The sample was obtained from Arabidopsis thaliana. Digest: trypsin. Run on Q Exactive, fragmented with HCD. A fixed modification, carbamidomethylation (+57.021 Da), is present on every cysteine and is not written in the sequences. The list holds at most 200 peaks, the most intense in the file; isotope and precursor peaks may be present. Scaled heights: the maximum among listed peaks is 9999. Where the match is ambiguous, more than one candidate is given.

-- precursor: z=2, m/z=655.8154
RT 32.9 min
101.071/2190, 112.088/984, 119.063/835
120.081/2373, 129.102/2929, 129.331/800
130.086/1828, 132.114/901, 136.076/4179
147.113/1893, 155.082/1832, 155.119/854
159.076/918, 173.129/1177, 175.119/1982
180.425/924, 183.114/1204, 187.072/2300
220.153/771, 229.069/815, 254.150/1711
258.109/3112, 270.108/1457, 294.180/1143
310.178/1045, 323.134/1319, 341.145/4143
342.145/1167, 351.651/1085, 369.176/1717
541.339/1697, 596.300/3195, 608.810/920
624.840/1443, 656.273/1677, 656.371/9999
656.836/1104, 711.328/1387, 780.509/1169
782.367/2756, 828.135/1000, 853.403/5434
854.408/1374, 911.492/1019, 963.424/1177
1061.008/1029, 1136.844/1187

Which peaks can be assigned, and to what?
y9 = 853.403, b4-H2O = 341.145, y6 = 596.300, b3 = 258.109, y1-H2O = 129.102, y8 = 782.367, F immonium = 120.081, b2 = 187.072, y1 = 147.113, y1-NH3 = 130.086, y7 = 711.328, y9 M+1 = 854.408, b4-H2O M+1 = 342.145, y2 = 294.180, a2 = 159.076

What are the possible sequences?
ADATVAADGSGTFK
P(correct): 99%
Also possible: nothing close

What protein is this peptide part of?
Pectinesterase/pectinesterase inhibitor 3 (PME3, O49006), residues 280 to 293; number of other genes with the same peptide: 2.

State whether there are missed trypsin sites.
Zero.

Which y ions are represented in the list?
y1, y2, y6, y7, y8 and y9.

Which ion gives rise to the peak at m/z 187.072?
The annotation at m/z 187.072 is b2, which stands for the first 2 residues (AD), charge 1+.